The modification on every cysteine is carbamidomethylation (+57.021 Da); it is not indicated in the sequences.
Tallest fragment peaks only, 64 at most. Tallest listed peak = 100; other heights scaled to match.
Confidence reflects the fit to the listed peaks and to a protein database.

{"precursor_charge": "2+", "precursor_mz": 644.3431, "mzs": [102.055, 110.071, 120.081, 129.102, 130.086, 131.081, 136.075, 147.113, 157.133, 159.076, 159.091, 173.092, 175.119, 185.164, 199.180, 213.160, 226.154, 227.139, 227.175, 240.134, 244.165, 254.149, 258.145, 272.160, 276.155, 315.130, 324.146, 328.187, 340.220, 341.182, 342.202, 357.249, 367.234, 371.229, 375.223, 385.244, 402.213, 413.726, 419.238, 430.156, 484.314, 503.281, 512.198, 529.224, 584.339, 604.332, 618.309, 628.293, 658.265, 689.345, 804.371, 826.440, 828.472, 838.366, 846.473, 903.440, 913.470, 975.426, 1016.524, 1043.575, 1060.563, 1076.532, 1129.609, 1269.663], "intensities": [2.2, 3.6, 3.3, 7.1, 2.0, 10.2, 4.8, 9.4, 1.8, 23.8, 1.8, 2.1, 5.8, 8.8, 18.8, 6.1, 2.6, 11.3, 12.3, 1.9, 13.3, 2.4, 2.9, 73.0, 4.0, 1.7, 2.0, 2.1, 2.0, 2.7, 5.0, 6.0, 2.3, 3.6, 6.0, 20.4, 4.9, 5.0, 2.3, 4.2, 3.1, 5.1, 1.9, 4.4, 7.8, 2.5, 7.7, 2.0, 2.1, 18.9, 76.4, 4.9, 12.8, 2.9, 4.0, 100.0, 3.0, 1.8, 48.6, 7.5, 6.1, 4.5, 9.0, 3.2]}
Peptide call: SALLVDADQVEK (prob. 0.99)
PTMs: none
Matched intensity: 79%
Measured neutral mass: 1286.672 Da
Peak assignments:
  102.06 Imm-E
  129.10 y1-H2O
  130.09 y1-NH3
  131.08 a2
  147.11 y1
  159.08 b2
  185.16 int(LV-CO)
  199.18 int(LL-CO)
  213.16 int(LV)
  227.18 int(LL)
  244.17 a3
  254.15 b3-H2O
  258.15 y2-H2O
  272.16 b3
  276.16 y2
  315.13 int(ADQ)
  328.19 int(LVD)
  357.25 a4
  367.23 b4-H2O
  375.22 y3
  385.24 b4
  430.16 int(DADQ)
  484.31 b5
  503.28 y4
  618.31 y5
  689.35 y6
  804.37 y7
  903.44 y8
  1016.52 y9
  1129.61 y10

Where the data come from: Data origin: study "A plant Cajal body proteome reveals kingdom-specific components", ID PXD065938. Organism: Nicotiana benthamiana. Digestion: trypsin. These are deconvoluted peaks, so an ion of higher charge, the precursor included, can appear at its 1+ m/z.